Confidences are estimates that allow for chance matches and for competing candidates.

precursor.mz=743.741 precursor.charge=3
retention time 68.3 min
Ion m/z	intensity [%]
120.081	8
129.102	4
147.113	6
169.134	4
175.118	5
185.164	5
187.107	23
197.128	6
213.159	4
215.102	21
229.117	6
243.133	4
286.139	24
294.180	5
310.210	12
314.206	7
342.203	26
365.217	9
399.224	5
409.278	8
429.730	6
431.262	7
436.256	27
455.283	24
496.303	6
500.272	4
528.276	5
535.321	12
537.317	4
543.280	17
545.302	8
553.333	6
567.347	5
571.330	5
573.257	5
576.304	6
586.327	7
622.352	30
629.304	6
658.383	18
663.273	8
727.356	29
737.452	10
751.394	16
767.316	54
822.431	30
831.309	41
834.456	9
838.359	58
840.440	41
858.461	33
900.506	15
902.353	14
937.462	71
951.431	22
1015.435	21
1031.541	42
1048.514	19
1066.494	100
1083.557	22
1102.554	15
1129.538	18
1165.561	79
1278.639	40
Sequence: DVALGSPVLVLVEDAESVAAFK, secure
Elemental formula: C101H165N23O33
Monoisotopic mass: 2228.1940 Da
Bonds covered: 16 of 21
Protein match: Acetyltransferase component of pyruvate dehydrogenase complex (PPAR00522_LOCUS18700, A0A7S0YMC2)
Protein positions: 112-133
Precursor neutral mass: 2228.201 Da
Order not fixed by the main ion series: D1-V2, G5-S6, P7-V10
Marked peaks: 1066.49 is y10 | 1165.56 is y11 | 937.46 is y9 | 1278.64 is y12 | 622.35 is y6 | 822.43 is y8 | 436.26 is y4 | 342.20 is int(LVE) | 286.14 is b3 | 187.11 is a2 | 215.10 is b2 | 543.28 is b6 | 751.39 is y7 | 535.32 is y5 | 310.21 is int(PVL) | 365.22 is y3 | 834.46 is b9-H2O | 409.28 is int(PVLV) | 120.08 is imm. F | 197.13 is int(PV) | 229.12 is int(VE) | 147.11 is y1 | 399.22 is b4 | 294.18 is y2 | 185.16 is int(VL-CO) | 213.16 is int(VL) | 169.13 is int(PV-CO) | 129.10 is y1-H2O

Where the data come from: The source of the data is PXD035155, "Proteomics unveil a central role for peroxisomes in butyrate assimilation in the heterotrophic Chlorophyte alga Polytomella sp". The sample is from Polytomella sp. SAG 198.80. Experimental condition: strain: SAG 198.80; material: cells; medium: HBP medium with butyrate (1 gC/L); time: exponential growth phase. Proteolytic enzyme: trypsin. Instrument used: Q Exactive HF.